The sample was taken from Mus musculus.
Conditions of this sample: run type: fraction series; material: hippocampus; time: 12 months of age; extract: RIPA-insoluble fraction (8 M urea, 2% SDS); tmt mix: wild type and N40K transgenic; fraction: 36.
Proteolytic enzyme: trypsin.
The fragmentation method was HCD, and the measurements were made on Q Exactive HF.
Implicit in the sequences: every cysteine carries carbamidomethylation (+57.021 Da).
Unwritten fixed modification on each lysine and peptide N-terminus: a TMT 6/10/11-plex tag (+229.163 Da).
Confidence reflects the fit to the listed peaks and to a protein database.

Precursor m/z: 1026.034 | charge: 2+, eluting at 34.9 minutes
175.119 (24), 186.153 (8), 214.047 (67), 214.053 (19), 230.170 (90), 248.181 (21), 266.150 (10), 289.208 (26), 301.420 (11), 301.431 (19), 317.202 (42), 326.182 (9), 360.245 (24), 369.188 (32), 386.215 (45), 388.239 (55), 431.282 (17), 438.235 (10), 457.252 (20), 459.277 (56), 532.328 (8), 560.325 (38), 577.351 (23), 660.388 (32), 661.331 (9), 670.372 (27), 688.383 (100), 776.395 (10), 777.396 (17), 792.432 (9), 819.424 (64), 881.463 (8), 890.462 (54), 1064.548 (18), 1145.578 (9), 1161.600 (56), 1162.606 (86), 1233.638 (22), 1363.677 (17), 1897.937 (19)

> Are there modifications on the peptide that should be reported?
No reportable modification.

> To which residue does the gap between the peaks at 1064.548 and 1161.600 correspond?
Measured gap 97.052 versus residue mass 97.053: a match to proline (P).

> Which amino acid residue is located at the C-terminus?
Arginine [R].

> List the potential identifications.
* SAATQMAPPSGPPATAPGGR (confidence 99%)

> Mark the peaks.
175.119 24 y1
186.153 8 ?
214.047 67 ?
214.053 19 ?
230.170 90 whole tag
248.181 21 ?
266.150 10 internal APP
289.208 26 a1
301.420 11 ?
301.431 19 ?
317.202 42 b1
326.182 9 ?
360.245 24 a2
369.188 32 y4-NH3
386.215 45 y4
388.239 55 b2
431.282 17 a3
438.235 10 internal PPATA
457.252 20 y5
459.277 56 b3
532.328 8 a4
560.325 38 b4
577.351 23 ?
660.388 32 a5
661.331 9 ?
670.372 27 b5-H2O
688.383 100 b5
776.395 10 ?
777.396 17 ?
792.432 9 ?
819.424 64 b6
881.463 8 ?
890.462 54 b7
1064.548 18 y12
1145.578 9 ?
1161.600 56 y13
1162.606 86 ?
1233.638 22 ?
1363.677 17 y15
1897.937 19 ?

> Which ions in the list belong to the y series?
y1, y4, y5, y12, y13 and y15.

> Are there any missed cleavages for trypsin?
Missed cleavages: none.

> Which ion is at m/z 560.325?
That's b4 at m/z 560.325, in other words the first 4 residues (SAAT), charge 1+.